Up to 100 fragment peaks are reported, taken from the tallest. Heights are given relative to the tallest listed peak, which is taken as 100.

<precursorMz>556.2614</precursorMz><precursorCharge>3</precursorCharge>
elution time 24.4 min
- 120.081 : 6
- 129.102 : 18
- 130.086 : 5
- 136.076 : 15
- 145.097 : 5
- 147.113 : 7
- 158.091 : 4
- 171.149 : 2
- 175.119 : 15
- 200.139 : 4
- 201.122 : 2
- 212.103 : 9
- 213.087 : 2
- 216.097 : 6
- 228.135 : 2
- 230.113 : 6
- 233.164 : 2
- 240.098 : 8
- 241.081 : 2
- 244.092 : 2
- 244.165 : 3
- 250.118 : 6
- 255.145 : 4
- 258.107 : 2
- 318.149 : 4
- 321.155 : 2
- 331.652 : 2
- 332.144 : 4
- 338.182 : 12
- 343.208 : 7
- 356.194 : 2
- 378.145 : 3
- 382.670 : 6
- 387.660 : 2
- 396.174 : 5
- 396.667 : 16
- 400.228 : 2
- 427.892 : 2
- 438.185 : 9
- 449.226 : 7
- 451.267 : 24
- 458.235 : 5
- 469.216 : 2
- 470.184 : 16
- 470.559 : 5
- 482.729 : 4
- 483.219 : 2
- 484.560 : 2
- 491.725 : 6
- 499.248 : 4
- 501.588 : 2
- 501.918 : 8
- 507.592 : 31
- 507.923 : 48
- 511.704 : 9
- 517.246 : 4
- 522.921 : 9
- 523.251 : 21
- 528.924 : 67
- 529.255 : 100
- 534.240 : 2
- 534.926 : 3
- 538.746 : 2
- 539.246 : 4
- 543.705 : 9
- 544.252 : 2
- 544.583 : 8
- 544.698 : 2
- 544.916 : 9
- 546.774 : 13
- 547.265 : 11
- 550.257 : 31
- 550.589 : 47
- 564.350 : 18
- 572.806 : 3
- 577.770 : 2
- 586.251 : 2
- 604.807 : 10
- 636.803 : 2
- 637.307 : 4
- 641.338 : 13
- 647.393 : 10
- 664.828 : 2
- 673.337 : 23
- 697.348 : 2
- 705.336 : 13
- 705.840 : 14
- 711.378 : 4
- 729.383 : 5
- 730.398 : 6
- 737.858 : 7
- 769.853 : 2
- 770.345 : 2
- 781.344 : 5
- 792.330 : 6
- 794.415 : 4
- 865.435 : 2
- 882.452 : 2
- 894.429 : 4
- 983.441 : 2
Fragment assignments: y1 = 175.119 | y2 = 338.182 | y3 = 451.267 | y4 = 564.350 | y5 = 711.378 | y5 2+ = 356.194 | y9 2+ = 636.803 | y10 2+ = 705.336 | y10 3+ = 470.559 | y11 2+ = 769.853 | b2 = 258.107 | y1-NH3 = 158.091 | y2-NH3 = 321.155 | y6-CH4SO = 794.415 | y9-CH4SO 2+ = 604.807 | y10-CH4SO 2+ = 673.337 | y11-CH4SO 2+ = 737.858 | b2-H2O = 240.098 | b2-NH3 = 241.081 | b3-NH3 = 378.145 | b4-NH3 = 534.240 | b5-H2O 2+ = 331.652 | b5-NH3 2+ = 332.144 | b6-NH3 = 792.330 | b6-H2O 2+ = 396.174 | b6-NH3 2+ = 396.667 | b7-NH3 2+ = 470.184 | b8-NH3 2+ = 543.705 | a2 = 230.113 | precursor-CH4SO 3+ = 534.926 | precursor-H2O 3+ = 550.257 | precursor-NH3 3+ = 550.589 | imm(Y) = 136.076 | y10 2+ 13C = 705.840
Likeliest peptide: QEHREEM[Oxidation]M[Oxidation]LLYR, 99%
Modified residues: oxidation on M7 and oxidation on M8 | Elemental formula: C69H111N21O23S2 | Calculated monoisotopic mass: 1665.7603 Da | Precursor error: +1.2 ppm | Explained intensity: 38% | Backbone bonds with an ion: 8 of 11 | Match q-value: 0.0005 | Observed mass: 1665.762 Da

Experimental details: The specimen is from Nasonia vitripennis. The proteins underwent trypsin digestion. Recorded on Q Exactive HF.